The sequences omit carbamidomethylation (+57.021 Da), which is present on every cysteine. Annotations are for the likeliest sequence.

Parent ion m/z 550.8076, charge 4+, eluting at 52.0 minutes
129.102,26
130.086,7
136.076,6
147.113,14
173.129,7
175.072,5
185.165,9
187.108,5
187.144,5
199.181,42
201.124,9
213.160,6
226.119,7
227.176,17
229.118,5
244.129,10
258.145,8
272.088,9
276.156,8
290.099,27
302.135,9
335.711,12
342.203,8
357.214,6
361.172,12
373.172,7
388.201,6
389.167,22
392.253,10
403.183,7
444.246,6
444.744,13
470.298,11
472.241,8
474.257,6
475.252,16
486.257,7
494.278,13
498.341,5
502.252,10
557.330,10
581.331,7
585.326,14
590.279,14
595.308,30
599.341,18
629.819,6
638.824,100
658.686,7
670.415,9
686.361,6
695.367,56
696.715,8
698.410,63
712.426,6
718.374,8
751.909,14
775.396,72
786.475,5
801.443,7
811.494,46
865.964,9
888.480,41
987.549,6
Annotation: 147.113 = y1; 276.156 = y2; 475.252 = y4; 590.279 = y5; 718.374 = y6; 775.396 = y7; 388.201 = y7++; 888.480 = y8; 444.744 = y8++; 987.549 = y9; 494.278 = y9++; 595.308 = y11++; 638.824 = y12++; 695.367 = y13++; 751.909 = y14++; 801.443 = y15++; 865.964 = y16++; 658.686 = y18+++; 227.176 = b2; 342.203 = b3; 470.298 = b4; 599.341 = b5; 698.410 = b6; 811.494 = b7; 129.102 = y1-H2O; 130.086 = y1-NH3; 258.145 = y2-H2O; 629.819 = y12-H2O++; 686.361 = y13-H2O++; 581.331 = b5-H2O; 199.181 = a2; 670.415 = a6; 173.129 = int LS-CO; 175.072 = int SS; 185.165 = int VL-CO; 201.124 = int LS; 213.160 = int VL; 229.118 = int LD; 244.129 = int DK; 272.088 = int SSD-H2O; 290.099 = int SSD; 302.135 = int SDV; 357.214 = int LDK; 373.172 = int DKE; 389.167 = int SSDV; 403.183 = int LSSD; 472.241 = int DKEV; 486.257 = int LDKE
Best candidate: LLDKEVLLSSDVIGKDAQEK
Conf.: confident
Precursor error: +0.7 ppm
Share of listed intensity explained: 87%
Bonds covered: 16 of 19
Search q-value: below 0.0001
Protein match: Phosphoglycerate kinase (pgk, A0AA86DXC1)
Residues: 83-102
Protein's organism: Sulfurospirillum multivorans
Observed mass: 2199.201 Da

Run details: Species in the dataset: Sulfurospirillum multivorans and Sulfurospirillum cavolei NBRC 109482. Sample details: material: cells; extract: crude extract, short SDS gel cleanup. Protein cleavage by trypsin. For these measurements the instrument was Orbitrap Fusion and fragmentation was done by HCD.